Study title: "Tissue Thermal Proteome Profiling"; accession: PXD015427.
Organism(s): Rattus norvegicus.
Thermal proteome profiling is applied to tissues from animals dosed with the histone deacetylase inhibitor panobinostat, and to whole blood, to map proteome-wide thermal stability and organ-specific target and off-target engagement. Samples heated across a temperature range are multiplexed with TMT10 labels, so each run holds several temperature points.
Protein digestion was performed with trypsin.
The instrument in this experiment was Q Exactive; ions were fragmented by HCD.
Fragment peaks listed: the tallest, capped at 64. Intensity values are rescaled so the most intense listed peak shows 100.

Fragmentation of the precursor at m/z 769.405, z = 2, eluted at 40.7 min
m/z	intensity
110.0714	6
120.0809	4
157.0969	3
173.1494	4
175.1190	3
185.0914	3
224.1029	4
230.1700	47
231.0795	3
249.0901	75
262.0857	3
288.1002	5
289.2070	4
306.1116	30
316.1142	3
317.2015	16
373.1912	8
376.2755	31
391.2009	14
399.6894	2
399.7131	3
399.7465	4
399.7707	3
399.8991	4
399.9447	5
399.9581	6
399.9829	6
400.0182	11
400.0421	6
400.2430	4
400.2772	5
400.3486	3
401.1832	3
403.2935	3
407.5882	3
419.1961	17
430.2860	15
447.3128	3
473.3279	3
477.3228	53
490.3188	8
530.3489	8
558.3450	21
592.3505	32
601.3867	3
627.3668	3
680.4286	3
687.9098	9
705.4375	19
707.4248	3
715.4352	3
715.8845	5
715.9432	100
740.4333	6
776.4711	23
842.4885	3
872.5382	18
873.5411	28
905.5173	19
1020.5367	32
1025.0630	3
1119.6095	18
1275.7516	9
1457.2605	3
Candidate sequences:
- M(ox)TGLVDEAIDTK(tmt)	99%
Modifications: oxidation on M1 and a TMT 6/10/11-plex tag on K12 | Formula: C62[13C]4H113N14[15N]O24S | Calculated monoisotopic mass: 1536.7908 Da | Intensity explained: 53% | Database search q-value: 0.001 | Species: Rattus norvegicus | Precursor neutral mass: 1536.795 Da | Residues whose order the peaks leave open: M1-T2
Explained peaks:
110.0714	6	?
120.0809	4	?
157.0969	3	?
173.1494	4	?
175.1190	3	?
185.0914	3	b2-CH4SO
224.1029	4	?
230.1700	47	tag ion
231.0795	3	b2-H2O
249.0901	75	b2
262.0857	3	?
288.1002	5	b3-H2O
289.2070	4	?
306.1116	30	b3
316.1142	3	int(DEA)
317.2015	16	?
373.1912	8	?
376.2755	31	y1
391.2009	14	a4
399.6894	2	?
399.7131	3	?
399.7465	4	?
399.7707	3	?
399.8991	4	?
399.9447	5	?
399.9581	6	?
399.9829	6	?
400.0182	11	?
400.0421	6	?
400.2430	4	?
400.2772	5	?
400.3486	3	?
401.1832	3	b4-H2O
403.2935	3	?
407.5882	3	?
419.1961	17	b4
430.2860	15	?
447.3128	3	?
473.3279	3	?
477.3228	53	y2
490.3188	8	?
530.3489	8	?
558.3450	21	?
592.3505	32	y3
601.3867	3	?
627.3668	3	?
680.4286	3	?
687.9098	9	?
705.4375	19	y4
707.4248	3	?
715.4352	3	?
715.8845	5	?
715.9432	100	?
740.4333	6	?
776.4711	23	y5
842.4885	3	?
872.5382	18	?
873.5411	28	?
905.5173	19	y6
1020.5367	32	y7
1025.0630	3	?
1119.6095	18	y8
1275.7516	9	?
1457.2605	3	?